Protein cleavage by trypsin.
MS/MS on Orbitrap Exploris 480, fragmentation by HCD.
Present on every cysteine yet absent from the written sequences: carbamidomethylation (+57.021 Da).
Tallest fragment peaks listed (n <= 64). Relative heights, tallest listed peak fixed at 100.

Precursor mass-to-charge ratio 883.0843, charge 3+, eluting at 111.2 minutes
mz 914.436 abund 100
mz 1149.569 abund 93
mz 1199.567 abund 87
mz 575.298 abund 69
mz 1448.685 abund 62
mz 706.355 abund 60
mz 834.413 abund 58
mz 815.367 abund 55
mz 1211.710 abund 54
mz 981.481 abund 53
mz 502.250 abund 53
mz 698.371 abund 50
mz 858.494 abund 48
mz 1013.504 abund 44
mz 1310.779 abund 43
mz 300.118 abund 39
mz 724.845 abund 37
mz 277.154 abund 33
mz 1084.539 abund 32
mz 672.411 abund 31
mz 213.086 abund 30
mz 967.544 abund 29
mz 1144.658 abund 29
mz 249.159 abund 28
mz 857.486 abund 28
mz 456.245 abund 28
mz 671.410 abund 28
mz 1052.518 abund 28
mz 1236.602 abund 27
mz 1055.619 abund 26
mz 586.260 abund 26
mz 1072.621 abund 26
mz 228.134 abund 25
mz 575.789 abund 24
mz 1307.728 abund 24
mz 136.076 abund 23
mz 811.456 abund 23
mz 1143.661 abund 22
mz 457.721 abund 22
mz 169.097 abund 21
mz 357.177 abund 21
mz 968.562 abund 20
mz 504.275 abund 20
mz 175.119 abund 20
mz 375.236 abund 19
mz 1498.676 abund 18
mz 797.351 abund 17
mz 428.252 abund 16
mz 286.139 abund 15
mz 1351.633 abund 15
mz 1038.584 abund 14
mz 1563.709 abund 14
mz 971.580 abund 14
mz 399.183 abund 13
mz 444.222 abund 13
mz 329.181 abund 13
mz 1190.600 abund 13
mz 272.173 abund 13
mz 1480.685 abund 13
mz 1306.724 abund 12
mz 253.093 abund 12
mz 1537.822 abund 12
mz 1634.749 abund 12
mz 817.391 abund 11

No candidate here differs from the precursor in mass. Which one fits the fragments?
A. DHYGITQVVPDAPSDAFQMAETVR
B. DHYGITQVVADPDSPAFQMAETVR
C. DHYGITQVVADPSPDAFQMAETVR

Select B (DHYGITQVVADPDSPAFQMAETVR).

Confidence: 0.99
Fragment matches:
m/z 914.44: b8
m/z 1149.57: y10
m/z 1199.57: b11
m/z 1448.69: y13
m/z 706.36: y6
m/z 834.41: y7
m/z 815.37: b7
m/z 981.48: y8
m/z 1013.50: b9
m/z 300.12: internal PDS
m/z 724.85: y13(2+)
m/z 1084.54: b10
m/z 213.09: internal DP
m/z 1052.52: y9
m/z 1236.60: y11
m/z 586.26: b5
m/z 228.13: internal QV
m/z 136.08: imm(Y)
m/z 457.72: b8(2+)
m/z 169.10: internal PA
m/z 504.28: y4
m/z 175.12: y1
m/z 375.24: y3
m/z 1498.68: b14
m/z 797.35: b7-H2O
m/z 428.25: internal TQVV
m/z 286.14: internal VAD
m/z 1351.63: y12
m/z 1563.71: y14
m/z 399.18: b7-H2O(2+)
m/z 444.22: internal PAFQ
m/z 329.18: internal TQV
m/z 253.09: b2
m/z 1634.75: y15
m/z 817.39: y7-NH3
Likely co-fragmented peptide: YLVTDDDRVIMASEAGVLPVPEEK, charge 3, m/z 882.79; its peaks: b2 277.15, y4 502.25, y6 698.37, y7 811.46, y9 967.54, y10 1038.58, b10 1190.60